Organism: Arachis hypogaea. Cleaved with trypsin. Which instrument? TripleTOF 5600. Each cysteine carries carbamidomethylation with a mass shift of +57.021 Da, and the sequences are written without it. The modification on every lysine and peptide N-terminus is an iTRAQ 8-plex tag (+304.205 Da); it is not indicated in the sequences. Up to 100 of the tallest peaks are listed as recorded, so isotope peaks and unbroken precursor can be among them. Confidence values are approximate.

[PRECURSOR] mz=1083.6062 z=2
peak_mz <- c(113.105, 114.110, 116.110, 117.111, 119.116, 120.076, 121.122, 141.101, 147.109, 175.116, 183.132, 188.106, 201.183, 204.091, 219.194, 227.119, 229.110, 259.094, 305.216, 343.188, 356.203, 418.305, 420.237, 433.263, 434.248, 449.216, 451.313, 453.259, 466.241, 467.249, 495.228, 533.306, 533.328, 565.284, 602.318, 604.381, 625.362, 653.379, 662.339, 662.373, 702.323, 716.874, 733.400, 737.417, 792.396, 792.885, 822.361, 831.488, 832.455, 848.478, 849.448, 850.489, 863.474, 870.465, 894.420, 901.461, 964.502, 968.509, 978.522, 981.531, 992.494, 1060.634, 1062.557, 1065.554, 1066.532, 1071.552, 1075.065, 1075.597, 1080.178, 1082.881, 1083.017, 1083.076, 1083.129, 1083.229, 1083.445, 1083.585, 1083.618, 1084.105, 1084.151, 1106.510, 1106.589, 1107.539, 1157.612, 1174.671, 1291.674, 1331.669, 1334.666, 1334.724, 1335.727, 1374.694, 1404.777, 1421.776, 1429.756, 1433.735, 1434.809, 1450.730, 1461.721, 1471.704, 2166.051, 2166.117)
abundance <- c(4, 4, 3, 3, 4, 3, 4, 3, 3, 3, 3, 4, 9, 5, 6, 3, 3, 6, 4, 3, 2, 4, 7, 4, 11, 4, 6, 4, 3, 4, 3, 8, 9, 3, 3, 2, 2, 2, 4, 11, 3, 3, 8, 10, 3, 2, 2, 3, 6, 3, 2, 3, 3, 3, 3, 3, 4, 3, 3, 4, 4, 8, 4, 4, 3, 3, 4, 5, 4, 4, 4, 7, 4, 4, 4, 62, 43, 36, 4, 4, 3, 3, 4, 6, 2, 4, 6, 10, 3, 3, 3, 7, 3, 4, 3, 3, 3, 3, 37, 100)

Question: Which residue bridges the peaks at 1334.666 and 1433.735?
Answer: Observed difference: 99.069. Matching residue: valine (V). Residue mass: 99.068.

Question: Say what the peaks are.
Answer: 113.105 (reporter ion) | 114.110 (reporter ion) | 116.110 (reporter ion) | 117.111 (reporter ion) | 119.116 (reporter ion) | 121.122 (reporter ion) | 175.116 (y1) | 434.248 (b1) | 449.216 (y3-NH3) | 466.241 (y3) | 533.328 (b2) | 662.373 (b3) | 733.400 (b4) | 832.455 (b5) | 850.489 (y7) | 964.502 (a6) | 992.494 (b6) | 1060.634 (y9) | 1075.065 (p-NH3++) | 1157.612 (y10-NH3) | 1174.671 (y10) | 1334.666 (y11) | 1429.756 (b10) | 1433.735 (y12)

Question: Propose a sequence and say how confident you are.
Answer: EVEAVCNPIITAVYQR 99%

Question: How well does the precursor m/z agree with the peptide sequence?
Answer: The error is +24.0 ppm, given a calculated m/z of 1083.5801.

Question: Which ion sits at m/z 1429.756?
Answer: Peak m/z 1429.756 -> b10: the first 10 residues (EVEAVCNPII), charge 1+.

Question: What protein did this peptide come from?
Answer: Luminal-binding protein (Ahy_B03g064609, A0A444ZZY1), residues 630 to 645 (other genes whose proteins hold it: 3).